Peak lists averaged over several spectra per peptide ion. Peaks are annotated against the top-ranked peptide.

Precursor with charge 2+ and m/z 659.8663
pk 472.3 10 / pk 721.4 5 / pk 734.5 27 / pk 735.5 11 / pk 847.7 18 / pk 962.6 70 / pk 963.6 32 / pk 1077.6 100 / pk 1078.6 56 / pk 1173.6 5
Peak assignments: 734.5 [y6]; 847.7 [y7]; 962.6 [y8]; 1077.6 [y9]; 472.3 [b4]; 735.5 [y6 isotope]; 963.6 [y8 isotope]; 1078.6 [y9 isotope]
Interpretation: IKDDLDYVPLK [0.90]
Calculated mass: 1317.7180 Da
Matched intensity: 97%
Protein: Inositol-3-phosphate synthase 1 (INO1, Q8I3Y8)
Residues: 187-197
Taxon: Plasmodium falciparum
Order not shown by the fragments: I1-K2, D6-K11

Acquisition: This sample is of Plasmodium falciparum origin. Fragmentation = CID. Fragment m/z values are accurate only to about 0.5.